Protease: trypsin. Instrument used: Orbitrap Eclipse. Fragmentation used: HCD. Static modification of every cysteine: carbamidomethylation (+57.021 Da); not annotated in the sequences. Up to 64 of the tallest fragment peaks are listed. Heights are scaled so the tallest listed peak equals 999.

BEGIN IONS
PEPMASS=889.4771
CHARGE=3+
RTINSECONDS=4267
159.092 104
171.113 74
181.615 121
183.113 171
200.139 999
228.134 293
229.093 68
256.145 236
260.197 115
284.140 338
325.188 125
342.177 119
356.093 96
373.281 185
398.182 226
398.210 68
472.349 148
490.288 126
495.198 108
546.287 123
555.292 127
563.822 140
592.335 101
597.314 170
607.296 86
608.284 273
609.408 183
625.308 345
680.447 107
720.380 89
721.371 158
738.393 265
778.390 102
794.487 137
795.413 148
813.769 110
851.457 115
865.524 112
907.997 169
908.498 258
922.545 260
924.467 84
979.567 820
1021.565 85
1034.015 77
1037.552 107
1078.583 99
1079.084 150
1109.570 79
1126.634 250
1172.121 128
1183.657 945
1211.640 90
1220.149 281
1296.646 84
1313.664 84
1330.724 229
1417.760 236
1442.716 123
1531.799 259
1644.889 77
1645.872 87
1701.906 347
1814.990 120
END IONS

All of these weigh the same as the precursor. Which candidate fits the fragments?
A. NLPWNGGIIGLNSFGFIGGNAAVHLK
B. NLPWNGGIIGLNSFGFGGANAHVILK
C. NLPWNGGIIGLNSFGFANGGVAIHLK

Selected: B, NLPWNGGIIGLNSFGFGGANAHVILK.

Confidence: 99%
What each peak is: 260.197 (y2 +LK); 373.281 (y3 +I); 472.349 (y4 +V); 609.408 (y5 +H); 680.447 (y6 +A); 794.487 (y7 +N); 865.524 (y8 +A); 922.545 (y9 +G); 979.567 (y10 +G); 490.288 (y10++); 1126.634 (y11 +F); 563.822 (y11++); 1183.657 (y12 +G); 592.335 (y12++); 1330.724 (y13 +F); 1417.760 (y14 +S); 1531.799 (y15 +N); 1644.889 (y16 +L); 1701.906 (y17 +G); 851.457 (y17++); 1814.990 (y18 +I); 907.997 (y18++); 1021.565 (y21++ +GGI); 1078.583 (y22++ +N); 1220.149 (y24++ +PW); 813.769 (y24+++); 228.134 (b2 +NL); 325.188 (b3 +P); 625.308 (b5 +WN); 1211.640 (y24-NH3++); 607.296 (b5-H2O); 608.284 (b5-NH3); 200.139 (a2); 597.314 (a5); 171.113 (internal GI); 229.093 (internal NGG); 256.145 (internal PW-CO); 284.140 (internal PW); 342.177 (internal NGGI); 398.182 (internal PWN); 159.092 (immonium W); 908.498 (y18++ iso1); 1079.084 (y22++ iso1)